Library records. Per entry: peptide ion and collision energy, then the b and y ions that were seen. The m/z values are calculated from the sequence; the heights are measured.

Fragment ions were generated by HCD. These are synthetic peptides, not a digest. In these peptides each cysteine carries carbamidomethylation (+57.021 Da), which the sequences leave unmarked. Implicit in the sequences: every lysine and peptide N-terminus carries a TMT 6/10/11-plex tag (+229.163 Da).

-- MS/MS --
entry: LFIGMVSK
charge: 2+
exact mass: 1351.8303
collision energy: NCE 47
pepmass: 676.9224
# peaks
343.254 (int. 1.00) [b1],
376.276 (int. 0.56) [y1],
463.308 (int. 0.33) [y2],
490.323 (int. 0.64) [b2],
562.376 (int. 0.14) [y3],
603.407 (int. 0.14) [b3],
660.428 (int. 0.37) [b4],
750.438 (int. 0.22) [y5],
791.469 (int. 0.13) [b5],
863.522 (int. 0.07) [y6],
1010.591 (int. 0.07) [y7]

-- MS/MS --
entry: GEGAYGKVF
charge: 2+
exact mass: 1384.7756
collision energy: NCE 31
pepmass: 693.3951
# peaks
166.086 (int. 0.07) [y1],
287.192 (int. 0.08) [b1],
416.234 (int. 0.34) [b2],
473.256 (int. 0.10) [b3],
544.293 (int. 0.26) [b4],
561.321 (int. 0.95) [b7 2+],
610.856 (int. 1.00) [b8 2+],
622.413 (int. 0.13) [y3],
679.434 (int. 0.34) [y4],
707.356 (int. 0.31) [b5],
764.378 (int. 0.15) [b6],
842.497 (int. 0.33) [y5],
913.534 (int. 0.16) [y6],
970.556 (int. 0.50) [y7],
1099.599 (int. 0.15) [y8]

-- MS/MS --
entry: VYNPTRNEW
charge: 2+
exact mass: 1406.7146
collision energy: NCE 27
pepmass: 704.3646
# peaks
205.097 (int. 0.09) [y1],
329.239 (int. 0.60) [b1],
480.777 (int. 0.29) [b6 2+],
492.302 (int. 0.27) [b2],
537.798 (int. 0.16) [b7 2+],
602.320 (int. 1.00) [b8 2+],
606.345 (int. 0.65) [b3],
802.384 (int. 0.43) [y6],
804.445 (int. 0.17) [b5],
916.427 (int. 0.24) [y7],
1079.490 (int. 0.72) [y8]

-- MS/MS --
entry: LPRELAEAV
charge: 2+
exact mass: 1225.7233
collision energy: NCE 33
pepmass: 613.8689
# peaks
118.086 (int. 0.10) [y1],
189.123 (int. 0.19) [y2],
318.166 (int. 0.03) [y3],
343.254 (int. 0.36) [b1],
363.229 (int. 0.12) [b4 2+],
389.203 (int. 0.01) [y4],
419.771 (int. 0.08) [b5 2+],
455.290 (int. 0.12) [b6 2+],
502.287 (int. 0.01) [y5],
519.811 (int. 1.00) [b7 2+],
555.329 (int. 0.64) [b8 2+],
596.408 (int. 0.02) [b3],
725.451 (int. 0.02) [b4],
884.484 (int. 0.36) [y8],
909.572 (int. 0.04) [b6],
1038.615 (int. 0.09) [b7],
1109.652 (int. 0.03) [b8]